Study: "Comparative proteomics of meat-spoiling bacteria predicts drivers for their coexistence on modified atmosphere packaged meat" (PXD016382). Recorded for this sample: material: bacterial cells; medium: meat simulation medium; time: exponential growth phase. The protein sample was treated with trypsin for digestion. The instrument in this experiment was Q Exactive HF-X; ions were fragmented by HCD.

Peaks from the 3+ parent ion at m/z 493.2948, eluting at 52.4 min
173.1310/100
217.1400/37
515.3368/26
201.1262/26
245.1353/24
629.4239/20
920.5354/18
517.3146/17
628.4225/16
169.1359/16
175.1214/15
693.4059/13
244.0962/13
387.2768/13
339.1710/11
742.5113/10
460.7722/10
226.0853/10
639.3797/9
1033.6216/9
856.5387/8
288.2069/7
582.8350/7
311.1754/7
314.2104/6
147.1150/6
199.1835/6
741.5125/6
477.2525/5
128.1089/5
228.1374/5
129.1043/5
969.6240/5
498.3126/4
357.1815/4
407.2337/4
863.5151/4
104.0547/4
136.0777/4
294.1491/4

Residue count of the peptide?
14 amino acid residues.

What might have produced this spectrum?
* SILMLGGIGTM[Oxidation]LKK	99%

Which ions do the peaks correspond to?
173.1310: a2
217.1400: internal LM-28
201.1262: b2
245.1353: internal LM
920.5354: y9
517.3146: y10^2
693.4059: y6
460.7722: y9^2
639.3797: y12^2
1033.6216: y10
856.5387: y9-64
582.8350: y11^2
314.2104: b3
147.1150: y1
228.1374: internal LGG
129.1043: y1-18
969.6240: y10-64
863.5151: y8
104.0547: immonium M

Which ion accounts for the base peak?
m/z 173.1310 is assigned as a2, that is, the first 2 residues (SI), charge 1+, minus CO.

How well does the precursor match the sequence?
Since the calculated m/z is 493.2875, the error works out to +14.7 ppm.

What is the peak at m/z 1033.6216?
You are looking at y10 at m/z 1033.6216, which corresponds to the last 10 residues (LGGIGTMLKK), charge 1+.